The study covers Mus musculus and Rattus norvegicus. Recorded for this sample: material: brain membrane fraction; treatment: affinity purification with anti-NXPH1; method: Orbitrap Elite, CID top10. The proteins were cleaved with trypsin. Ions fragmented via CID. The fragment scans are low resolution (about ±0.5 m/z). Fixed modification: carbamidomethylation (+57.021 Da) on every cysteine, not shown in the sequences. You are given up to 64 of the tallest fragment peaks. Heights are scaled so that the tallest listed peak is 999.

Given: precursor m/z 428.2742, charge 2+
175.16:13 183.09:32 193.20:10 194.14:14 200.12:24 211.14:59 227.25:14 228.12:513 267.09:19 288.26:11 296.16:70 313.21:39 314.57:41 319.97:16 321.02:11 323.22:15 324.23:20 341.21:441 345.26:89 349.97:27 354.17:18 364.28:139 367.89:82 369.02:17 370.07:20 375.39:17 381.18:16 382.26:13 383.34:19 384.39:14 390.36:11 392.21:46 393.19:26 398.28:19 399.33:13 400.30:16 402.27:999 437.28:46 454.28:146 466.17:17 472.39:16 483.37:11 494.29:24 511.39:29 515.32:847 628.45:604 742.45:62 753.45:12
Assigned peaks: 402.27 is y4, 515.32 is y5, 628.45 is y6, 228.12 is b2, 341.21 is b3, 454.28 is b4, 345.26 is y3, 742.45 is y7, 211.14 is b2-NH3, 437.28 is b4-NH3, 313.21 is a3, 511.39 is b5, 200.12 is a2, 494.29 is b5-NH3
Sequences that fit:
1. LNILGGLR: 0.98
Modifications: none | Calculated monoisotopic mass: 854.5338 Da | Matched intensity: 82% | Bonds covered: 5 of 7 | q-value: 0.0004 | Residues the ladder does not order: G6-R8